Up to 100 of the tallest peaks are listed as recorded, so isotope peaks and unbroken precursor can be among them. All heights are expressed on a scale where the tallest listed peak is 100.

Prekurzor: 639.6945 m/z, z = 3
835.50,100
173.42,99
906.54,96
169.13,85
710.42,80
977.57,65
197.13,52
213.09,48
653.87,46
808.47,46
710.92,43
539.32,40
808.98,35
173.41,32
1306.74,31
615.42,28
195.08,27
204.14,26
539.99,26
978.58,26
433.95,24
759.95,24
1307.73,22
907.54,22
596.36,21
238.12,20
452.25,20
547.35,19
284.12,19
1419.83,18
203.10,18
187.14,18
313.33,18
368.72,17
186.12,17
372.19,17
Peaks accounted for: 204.14 is y2 +GK, 615.42 is y6, 835.50 is y8 +GY, 906.54 is y9 +A, 977.57 is y10 +A, 596.36 is y12++ +TL, 1306.74 is y13 +D, 653.87 is y13++, 1419.83 is y14 +I, 710.42 is y14++, 759.95 is y15++ +V, 808.47 is y16++ +P, 539.32 is y16+++, 186.12 is y2-H2O, 213.09 is b2-H2O, 284.12 is b3-H2O, 203.10 is a2, 169.13 is internal PV-CO, 197.13 is internal PV, 710.92 is y14++ iso1, 808.98 is y16++ iso1, 907.54 is y9 iso1, 978.58 is y10 iso1
Rank 1: ETAPVIDTLAAGYGKILGK, secure
Mods: none | Formula: C87H145N21O27 | Precursor mass error: -0.1 ppm | Cleavages seen: 10 of 18 | Source protein: Large ribosomal subunit protein uL15 (RPL28, P02406) | Protein positions: 97-115 | Protein's organism: Saccharomyces cerevisiae | Neutral mass: 1916.062 Da

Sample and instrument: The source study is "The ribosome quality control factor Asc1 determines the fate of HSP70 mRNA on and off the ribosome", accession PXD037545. Source organism: Saccharomyces cerevisiae. The study asks how the ribosome quality control factor Asc1 controls the fate of HSP70 mRNA, and which proteins interact with Asc1. FLAG-tagged Asc1 was immunoprecipitated from yeast grown under heat shock or basal conditions and the co-purifying proteins were identified by LC-MS/MS. Only one heat-shock immunoprecipitation run is in this dataset. Conditions of this sample: strain: BY4741; material: cell lysate; genotype: Asc1-3xFLAG tagged; treatment: heat shock 42°C; time: 1 h; medium: YPD; extract: anti-FLAG immunoprecipitation. Proteolytic enzyme: trypsin. Data were collected on Orbitrap Fusion.